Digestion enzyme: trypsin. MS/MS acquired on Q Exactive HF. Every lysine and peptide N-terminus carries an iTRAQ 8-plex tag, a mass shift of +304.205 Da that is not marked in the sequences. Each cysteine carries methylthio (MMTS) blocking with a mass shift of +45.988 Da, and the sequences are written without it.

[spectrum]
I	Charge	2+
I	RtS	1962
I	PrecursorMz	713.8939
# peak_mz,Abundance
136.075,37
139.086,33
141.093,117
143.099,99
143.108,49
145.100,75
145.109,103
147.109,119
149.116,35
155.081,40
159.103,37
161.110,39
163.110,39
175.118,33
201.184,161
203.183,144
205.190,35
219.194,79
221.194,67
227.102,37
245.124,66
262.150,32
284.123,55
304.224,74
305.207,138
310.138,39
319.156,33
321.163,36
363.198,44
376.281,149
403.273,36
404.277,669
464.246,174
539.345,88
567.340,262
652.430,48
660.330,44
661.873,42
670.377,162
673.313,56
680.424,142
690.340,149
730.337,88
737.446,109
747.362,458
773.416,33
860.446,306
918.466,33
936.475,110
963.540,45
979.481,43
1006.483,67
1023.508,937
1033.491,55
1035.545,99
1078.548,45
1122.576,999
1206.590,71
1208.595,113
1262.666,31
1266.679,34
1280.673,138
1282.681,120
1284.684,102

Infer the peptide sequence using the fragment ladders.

The precursor ion (m/z 713.8939, charge 2+) has a neutral mass of 1425.773 Da.

y ions, from the C-terminus, starting at water plus a proton (19.018):
y2 262.150: +243.132 = a gap that could be R + S
y3 363.198: +101.048 = T
y4 464.246: +101.048 = T
y6 690.340: +226.094 = a gap that could be E + P
y7 747.362: +57.022 = G
y8 860.446: +113.084 = L/I
y9 1023.508: +163.062 = Y
Mass difference, last y ion to MH+: 403.27 = V with the terminal +304.21

b series | from N-terminus | start H+ (1.007):
b1 404.277: +403.270 = V with the terminal +304.21
b2 567.340: +163.063 = Y
b3 680.424: +113.084 = L/I
b4 737.446: +57.022 = G
b6 963.540: +226.094 = a gap that could be E + P

These singly charged ions give only part of the sequence: VYLG[226.094]TT[243.132]. L stands for leucine or isoleucine, which have the same mass.

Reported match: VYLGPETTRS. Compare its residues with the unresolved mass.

226.094: PE, 226.095 by calculation
243.132: RS, 243.133 by calculation
Whole peptide: calculated 1425.777 Da, measured 1425.773.

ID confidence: 0.99
Assignments: 1023.508 -> y(9), 404.277 -> b(1), 747.362 -> y(7), 860.446 -> y(8), 567.340 -> b(2), 464.246 -> y(4), 690.340 -> y(6), 376.281 -> a(1), 680.424 -> b(3), 737.446 -> b(4), 730.337 -> y(7)-NH3, 539.345 -> a(2), 1006.483 -> y(9)-NH3, 245.124 -> y(2)-NH3, 673.313 -> y(6)-NH3, 284.123 -> internal-GPE, 652.430 -> a(3), 963.540 -> b(6), 363.198 -> y(3), 155.081 -> internal-GP, 227.102 -> internal-PE, 136.075 -> imm. Y, 262.150 -> y(2)